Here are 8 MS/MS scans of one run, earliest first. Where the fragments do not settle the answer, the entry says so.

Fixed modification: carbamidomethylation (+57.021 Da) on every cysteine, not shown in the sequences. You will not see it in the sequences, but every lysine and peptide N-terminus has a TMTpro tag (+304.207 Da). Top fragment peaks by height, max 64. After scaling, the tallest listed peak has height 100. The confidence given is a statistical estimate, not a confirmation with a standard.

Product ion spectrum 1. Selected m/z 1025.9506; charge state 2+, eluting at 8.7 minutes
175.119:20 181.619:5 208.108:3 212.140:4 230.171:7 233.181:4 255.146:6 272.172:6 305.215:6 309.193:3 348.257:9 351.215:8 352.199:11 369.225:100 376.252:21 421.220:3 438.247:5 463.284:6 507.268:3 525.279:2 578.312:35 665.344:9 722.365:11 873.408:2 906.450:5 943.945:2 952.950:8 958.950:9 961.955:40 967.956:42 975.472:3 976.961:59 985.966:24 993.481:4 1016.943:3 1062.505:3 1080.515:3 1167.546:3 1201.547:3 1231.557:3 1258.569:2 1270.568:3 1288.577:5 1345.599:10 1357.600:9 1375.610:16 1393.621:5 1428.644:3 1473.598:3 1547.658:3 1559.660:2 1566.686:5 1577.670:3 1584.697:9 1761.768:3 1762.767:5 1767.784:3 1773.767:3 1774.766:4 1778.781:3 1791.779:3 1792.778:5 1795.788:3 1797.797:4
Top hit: ASDSGPSSSSSSSSS[Phospho]PPR - 0.98
Peak labels:
| m/z | ion |
|---|---|
| 175.119 | y1 +R |
| 272.172 | y2 +P |
| 369.225 | y3 +P |
| 1473.598 | y15 |
| 376.252 | b1 +A |
| 463.284 | b2 +S |
| 578.312 | b3 +D |
| 665.344 | b4 +S |
| 722.365 | b5 +G |
| 906.450 | b7 +PS |
| 993.481 | b8 +S |
| 1080.515 | b9 +S |
| 1167.546 | b10 +S |
| 1428.644 | b13 +SSS |
| 255.146 | y2-NH3 |
| 351.215 | y3-H2O |
| 352.199 | y3-NH3 |
| 438.247 | y4-H3PO4 |
| 525.279 | y5-H3PO4 |
| 873.408 | y9-H3PO4 |
| 1231.557 | y13-H3PO4 |
| 1288.577 | y14-H3PO4 |
| 1375.610 | y15-H3PO4 |
| 1577.670 | y17-H3PO4 |
| 975.472 | b8-H2O |
| 1062.505 | b9-H2O |
| 1584.697 | b15-H3PO4 |
| 348.257 | a1 |
| 976.961 | parent-H3PO4²⁺ |
| 1016.943 | parent-H2O²⁺ |
| 305.215 | whole tag |

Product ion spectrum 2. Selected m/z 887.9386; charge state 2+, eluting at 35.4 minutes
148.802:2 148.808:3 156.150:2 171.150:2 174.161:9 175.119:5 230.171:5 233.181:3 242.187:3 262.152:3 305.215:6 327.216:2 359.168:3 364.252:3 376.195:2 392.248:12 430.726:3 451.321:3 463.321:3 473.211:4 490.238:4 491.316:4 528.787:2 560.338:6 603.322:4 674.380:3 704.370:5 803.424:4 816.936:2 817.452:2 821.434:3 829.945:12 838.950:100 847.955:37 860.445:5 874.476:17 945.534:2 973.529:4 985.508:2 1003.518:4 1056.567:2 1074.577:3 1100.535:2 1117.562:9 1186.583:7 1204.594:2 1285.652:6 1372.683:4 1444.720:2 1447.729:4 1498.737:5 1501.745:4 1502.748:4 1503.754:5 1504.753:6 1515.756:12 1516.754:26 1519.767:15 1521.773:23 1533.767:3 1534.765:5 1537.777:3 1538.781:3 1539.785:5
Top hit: SVS[Phospho]NEGLTLNNSR - 0.99
Peak labels:
| m/z | ion |
|---|---|
| 175.119 | y1 +R |
| 262.152 | y2 +S |
| 376.195 | y3 +N |
| 490.238 | y4 +N |
| 603.322 | y5 +L |
| 704.370 | y6 +T |
| 817.452 | y7 +L |
| 874.476 | y8 +G |
| 1003.518 | y9 +E |
| 1117.562 | y10 +N |
| 392.248 | b1 +S |
| 491.316 | b2 +V |
| 359.168 | y3-NH3 |
| 473.211 | y4-NH3 |
| 985.508 | y9-H2O |
| 1100.535 | y10-NH3 |
| 1186.583 | y11-H3PO4 |
| 560.338 | b3-H3PO4 |
| 674.380 | b4-H3PO4 |
| 803.424 | b5-H3PO4 |
| 860.445 | b6-H3PO4 |
| 973.529 | b7-H3PO4 |
| 1074.577 | b8-H3PO4 |
| 364.252 | a1 |
| 463.321 | a2 |
| 838.950 | parent-H3PO4²⁺ |
| 305.215 | whole tag |

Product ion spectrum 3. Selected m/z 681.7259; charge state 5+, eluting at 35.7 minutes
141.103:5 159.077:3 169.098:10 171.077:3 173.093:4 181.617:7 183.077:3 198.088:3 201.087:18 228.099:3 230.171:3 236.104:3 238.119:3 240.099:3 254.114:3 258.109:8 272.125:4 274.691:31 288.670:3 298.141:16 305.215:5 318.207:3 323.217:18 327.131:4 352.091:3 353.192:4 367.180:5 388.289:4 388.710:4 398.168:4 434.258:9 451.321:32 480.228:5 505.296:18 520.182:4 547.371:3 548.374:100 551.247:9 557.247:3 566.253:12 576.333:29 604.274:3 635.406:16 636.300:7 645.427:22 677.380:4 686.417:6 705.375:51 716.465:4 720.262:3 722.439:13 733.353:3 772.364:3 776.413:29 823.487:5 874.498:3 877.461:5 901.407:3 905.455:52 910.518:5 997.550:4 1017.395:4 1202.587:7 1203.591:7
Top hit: EAAEAEPAEPSS[Phospho]PAAEAEGASASSTSSPK - 0.65; EAAEAEPAEPS[Phospho]SPAAEAEGASASSTSSPK - 0.15; EAAEAEPAEPSSPAAEAEGAS[Phospho]ASSTSSPK - 0.15
Same sequence; the site is what is uncertain.
Peak labels (best match):
| m/z | ion |
|---|---|
| 451.321 | y1 +K |
| 548.374 | y2 +P |
| 274.691 | y2²⁺ |
| 635.406 | y3 +S |
| 318.207 | y3²⁺ |
| 722.439 | y4 +S |
| 823.487 | y5 +T |
| 910.518 | y6 +S |
| 997.550 | y7 +S |
| 434.258 | b1 +E |
| 505.296 | b2 +A |
| 576.333 | b3 +A |
| 705.375 | b4 +E |
| 776.413 | b5 +A |
| 905.455 | b6 +E |
| 1202.587 | b9 +PAE |
| 677.380 | a4 |
| 877.461 | a6 |
| 141.103 | PA-CO internal |
| 159.077 | AS internal |
| 169.098 | PA internal |
| 173.093 | AE-CO internal |
| 183.077 | AE-H2O internal |
| 201.087 | AE internal |
| 240.099 | AEG-H2O internal |
| 254.114 | AAE-H2O internal |
| 258.109 | AEG internal |
| 272.125 | AAE internal |
| 298.141 | AEP internal |
| 352.091 | PSS[Phospho] internal |
| 520.182 | PSS[Phospho]PA internal |
| 305.215 | whole tag |
| 1203.591 | b9 isotope |

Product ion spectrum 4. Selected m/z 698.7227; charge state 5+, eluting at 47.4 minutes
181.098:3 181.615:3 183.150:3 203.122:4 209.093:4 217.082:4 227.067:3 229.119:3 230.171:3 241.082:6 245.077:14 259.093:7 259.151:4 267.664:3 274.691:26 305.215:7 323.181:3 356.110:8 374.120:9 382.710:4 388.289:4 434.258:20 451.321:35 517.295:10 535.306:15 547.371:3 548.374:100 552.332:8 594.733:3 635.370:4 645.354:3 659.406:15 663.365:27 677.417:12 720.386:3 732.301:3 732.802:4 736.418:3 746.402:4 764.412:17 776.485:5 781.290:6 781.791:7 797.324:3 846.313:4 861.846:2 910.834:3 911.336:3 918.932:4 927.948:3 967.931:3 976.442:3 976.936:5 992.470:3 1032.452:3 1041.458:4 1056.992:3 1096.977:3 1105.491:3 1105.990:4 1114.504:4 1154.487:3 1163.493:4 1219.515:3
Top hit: ETQTPLATHQS[Phospho]EEDEEDEEMVEPK - 0.60; ETQTPLAT[Phospho]HQSEEDEEDEEMVEPK - 0.30
Same sequence; the site is what is uncertain.
Peak labels (best match):
| m/z | ion |
|---|---|
| 451.321 | y1 +K |
| 548.374 | y2 +P |
| 274.691 | y2²⁺ |
| 677.417 | y3 +E |
| 776.485 | y4 +V |
| 434.258 | b1 +E |
| 535.306 | b2 +T |
| 663.365 | b3 +Q |
| 764.412 | b4 +T |
| 976.442 | b14²⁺ |
| 659.406 | y3-H2O |
| 517.295 | b2-H2O |
| 645.354 | b3-H2O |
| 746.402 | b4-H2O |
| 967.931 | b14-NH3²⁺ |
| 1032.452 | b15-NH3²⁺ |
| 1154.487 | b17-NH3²⁺ |
| 635.370 | a3 |
| 736.418 | a4 |
| 217.082 | ED-CO internal |
| 227.067 | ED-H2O internal |
| 229.119 | VE internal |
| 241.082 | EE-H2O internal |
| 245.077 | ED internal |
| 259.093 | EE internal |
| 356.110 | EED-H2O internal |
| 374.120 | EED internal |
| 305.215 | whole tag |
| 976.936 | b14²⁺ isotope |

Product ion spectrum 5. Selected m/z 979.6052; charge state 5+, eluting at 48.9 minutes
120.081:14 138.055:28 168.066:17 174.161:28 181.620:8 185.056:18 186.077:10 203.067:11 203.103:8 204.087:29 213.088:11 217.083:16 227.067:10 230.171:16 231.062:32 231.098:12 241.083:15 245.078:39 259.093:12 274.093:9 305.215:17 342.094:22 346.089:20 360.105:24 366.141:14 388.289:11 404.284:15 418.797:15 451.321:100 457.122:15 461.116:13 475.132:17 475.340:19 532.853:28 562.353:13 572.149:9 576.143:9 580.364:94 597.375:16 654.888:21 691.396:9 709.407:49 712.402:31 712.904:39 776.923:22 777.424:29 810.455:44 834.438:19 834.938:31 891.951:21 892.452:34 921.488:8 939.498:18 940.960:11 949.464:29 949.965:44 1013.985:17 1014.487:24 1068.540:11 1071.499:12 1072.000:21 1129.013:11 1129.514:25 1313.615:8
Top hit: VKLDEDDEDDDEDDEDDEDDDDDDFDEEETEEK - 0.99
Peak labels:
| m/z | ion |
|---|---|
| 451.321 | y1 +K |
| 580.364 | y2 +E |
| 709.407 | y3 +E |
| 810.455 | y4 +T |
| 939.498 | y5 +E |
| 1068.540 | y6 +E |
| 404.284 | b1 +V |
| 418.797 | b2²⁺ +K |
| 475.340 | b3²⁺ +L |
| 532.853 | b4²⁺ +D |
| 597.375 | b5²⁺ +E |
| 654.888 | b6²⁺ +D |
| 712.402 | b7²⁺ +D |
| 776.923 | b8²⁺ +E |
| 834.438 | b9²⁺ +D |
| 891.951 | b10²⁺ +D |
| 949.464 | b11²⁺ +D |
| 1013.985 | b12²⁺ +E |
| 1071.499 | b13²⁺ +D |
| 1129.013 | b14²⁺ +D |
| 562.353 | y2-H2O |
| 691.396 | y3-H2O |
| 921.488 | y5-H2O |
| 940.960 | b11-NH3²⁺ |
| 203.067 | DD-CO internal |
| 203.103 | ET-CO internal |
| 213.088 | ET-H2O internal |
| 217.083 | DE-CO internal |
| 227.067 | DE-H2O internal |
| 231.062 | DD internal |
| 231.098 | ET internal |
| 241.083 | EE-H2O internal |
| 245.078 | DE internal |
| 259.093 | EE internal |
| 342.094 | DED-H2O internal |
| 346.089 | DDD internal |
| 360.105 | DED internal |
| 461.116 | DDDD internal |
| 475.132 | DEDD internal |
| 120.081 | imm F |
| 305.215 | whole tag |
| 712.904 | b7²⁺ isotope |
| 777.424 | b8²⁺ isotope |
| 834.938 | b9²⁺ isotope |
| 892.452 | b10²⁺ isotope |
| 949.965 | b11²⁺ isotope |
| 1014.487 | b12²⁺ isotope |
| 1072.000 | b13²⁺ isotope |
| 1129.514 | b14²⁺ isotope |

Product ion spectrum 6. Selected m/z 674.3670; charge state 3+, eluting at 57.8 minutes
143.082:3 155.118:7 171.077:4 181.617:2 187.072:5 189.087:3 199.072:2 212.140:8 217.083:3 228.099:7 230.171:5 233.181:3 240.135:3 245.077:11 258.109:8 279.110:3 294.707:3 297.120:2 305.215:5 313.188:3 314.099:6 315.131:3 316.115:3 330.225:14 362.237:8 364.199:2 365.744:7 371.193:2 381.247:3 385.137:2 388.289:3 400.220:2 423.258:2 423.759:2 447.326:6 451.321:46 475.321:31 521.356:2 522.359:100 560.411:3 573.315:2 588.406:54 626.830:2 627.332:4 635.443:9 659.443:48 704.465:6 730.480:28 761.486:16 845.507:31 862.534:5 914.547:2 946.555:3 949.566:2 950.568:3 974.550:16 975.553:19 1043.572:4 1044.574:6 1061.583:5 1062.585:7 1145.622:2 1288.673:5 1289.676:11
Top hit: GILAADESTGS[Phospho]IAK - 0.99
Peak labels:
| m/z | ion |
|---|---|
| 451.321 | y1 +K |
| 522.359 | y2 +A |
| 635.443 | y3 +I |
| 362.237 | b1 +G |
| 475.321 | b2 +I |
| 588.406 | b3 +L |
| 659.443 | b4 +A |
| 730.480 | b5 +A |
| 845.507 | b6 +D |
| 974.550 | b7 +E |
| 1061.583 | b8 +S |
| 704.465 | y4-H3PO4 |
| 761.486 | y5-H3PO4 |
| 381.247 | y5-H3PO4²⁺ |
| 862.534 | y6-H3PO4 |
| 949.566 | y7-H3PO4 |
| 1043.572 | b8-H2O |
| 1288.673 | b11-H3PO4 |
| 447.326 | a2 |
| 560.411 | a3 |
| 946.555 | a7 |
| 143.082 | AA internal |
| 171.077 | ST-H2O internal |
| 187.072 | AD internal |
| 189.087 | ST internal |
| 199.072 | ES-H2O internal |
| 217.083 | ES internal |
| 245.077 | DE internal |
| 258.109 | AAD internal |
| 316.115 | ADE internal |
| 371.193 | LAAD internal |
| 305.215 | whole tag |
| 950.568 | y7-H3PO4 isotope |
| 975.553 | b7 isotope |

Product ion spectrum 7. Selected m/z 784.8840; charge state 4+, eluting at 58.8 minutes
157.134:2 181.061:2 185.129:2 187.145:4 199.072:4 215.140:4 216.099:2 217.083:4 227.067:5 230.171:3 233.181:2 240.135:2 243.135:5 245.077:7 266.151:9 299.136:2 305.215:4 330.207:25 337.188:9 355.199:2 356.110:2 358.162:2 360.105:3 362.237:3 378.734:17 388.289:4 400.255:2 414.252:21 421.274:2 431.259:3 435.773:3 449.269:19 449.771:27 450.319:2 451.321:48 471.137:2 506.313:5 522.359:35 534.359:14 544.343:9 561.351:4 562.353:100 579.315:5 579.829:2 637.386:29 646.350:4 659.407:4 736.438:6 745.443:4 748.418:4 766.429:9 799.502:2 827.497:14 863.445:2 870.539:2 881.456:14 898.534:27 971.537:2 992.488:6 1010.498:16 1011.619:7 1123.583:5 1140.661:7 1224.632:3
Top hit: GSLPPAALESS[Phospho]DSTNTTIEDEDAK - 0.30; GSLPPAALESSDS[Phospho]TNTTIEDEDAK - 0.25; GSLPPAALES[Phospho]SDSTNTTIEDEDAK - 0.25; GSLPPAALESSDST[Phospho]NTTIEDEDAK - 0.10
Same sequence; the site is what is uncertain.
Peak labels (best match):
| m/z | ion |
|---|---|
| 451.321 | y1 +K |
| 522.359 | y2 +A |
| 637.386 | y3 +D |
| 766.429 | y4 +E |
| 881.456 | y5 +D |
| 1010.498 | y6 +E |
| 1123.583 | y7 +I |
| 1224.632 | y8 +T |
| 362.237 | b1 +G |
| 449.269 | b2 +S |
| 562.353 | b3 +L |
| 659.407 | b4 +P |
| 827.497 | b6 +PA |
| 898.534 | b7 +A |
| 1011.619 | b8 +L |
| 1140.661 | b9 +E |
| 748.418 | y4-H2O |
| 863.445 | y5-H2O |
| 992.488 | y6-H2O |
| 431.259 | b2-H2O |
| 544.343 | b3-H2O |
| 421.274 | a2 |
| 534.359 | a3 |
| 799.502 | a6 |
| 870.539 | a7 |
| 157.134 | AL-CO internal |
| 185.129 | AL internal |
| 187.145 | TI-CO internal |
| 199.072 | ES-H2O internal |
| 215.140 | TI internal |
| 216.099 | TN internal |
| 217.083 | ES internal |
| 227.067 | ED-H2O internal |
| 240.135 | PAA internal |
| 243.135 | LE internal |
| 245.077 | ED internal |
| 266.151 | PPA internal |
| 337.188 | PPAA internal |
| 358.162 | IED internal |
| 360.105 | DED internal |
| 579.315 | PPAALE internal |
| 305.215 | whole tag |

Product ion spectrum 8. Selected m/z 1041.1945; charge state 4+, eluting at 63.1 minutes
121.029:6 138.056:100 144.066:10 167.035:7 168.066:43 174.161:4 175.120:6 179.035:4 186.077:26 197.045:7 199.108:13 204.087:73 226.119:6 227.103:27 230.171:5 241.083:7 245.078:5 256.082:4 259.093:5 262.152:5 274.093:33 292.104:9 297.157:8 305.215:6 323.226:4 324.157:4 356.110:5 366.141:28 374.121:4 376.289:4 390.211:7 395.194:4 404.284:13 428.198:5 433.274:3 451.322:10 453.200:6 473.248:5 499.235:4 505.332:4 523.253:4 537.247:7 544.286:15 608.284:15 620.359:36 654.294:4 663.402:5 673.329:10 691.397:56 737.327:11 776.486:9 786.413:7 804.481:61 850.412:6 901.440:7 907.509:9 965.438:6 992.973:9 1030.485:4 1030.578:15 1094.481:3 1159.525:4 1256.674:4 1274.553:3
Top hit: VTDALPEPEPAGAMAAS[Phospho]EEGEEEEDEEDLEAM[Oxidation]QSR - 0.90
Peak labels:
| m/z | ion |
|---|---|
| 175.120 | y1 +R |
| 262.152 | y2 +S |
| 390.211 | y3 +Q |
| 537.247 | y4 +M[Oxidation] |
| 608.284 | y5 +A |
| 737.327 | y6 +E |
| 850.412 | y7 +L |
| 965.438 | y8 +D |
| 1094.481 | y9 +E |
| 404.284 | b1 +V |
| 505.332 | b2 +T |
| 620.359 | b3 +D |
| 691.397 | b4 +A |
| 804.481 | b5 +L |
| 1030.578 | b7 +PE |
| 1256.674 | b9 +PE |
| 473.248 | y4-CH4SO |
| 544.286 | y5-CH4SO |
| 673.329 | y6-CH4SO |
| 786.413 | y7-CH4SO |
| 901.440 | y8-CH4SO |
| 1030.485 | y9-CH4SO |
| 1159.525 | y10-CH4SO |
| 1274.553 | y11-CH4SO |
| 376.289 | a1 |
| 663.402 | a4 |
| 776.486 | a5 |
| 226.119 | PAG internal |
| 297.157 | PAGA internal |
| 324.157 | PEP internal |
| 356.110 | EED-H2O internal |
| 374.121 | EED internal |
| 395.194 | PEPA internal |
| 428.198 | PAGAM internal |
| 453.200 | PEPE internal |
| 499.235 | PAGAMA internal |
| 523.253 | PEPAGA internal |
| 305.215 | whole tag |

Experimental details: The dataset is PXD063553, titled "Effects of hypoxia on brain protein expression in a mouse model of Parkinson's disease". The sample is from Mus musculus. The sample: strain: C57BL/6J; material: substantia nigra; extract: phosphopeptide enrichment (Fe-NTA); method: TMTpro multiplex, Orbitrap LC-MS/MS; mixed conditions: alpha-synuclein monomer or preformed fibril injection, normoxia (21% oxygen) or hypoxia (11% oxygen). Enzyme: trypsin. Fragmentation = HCD.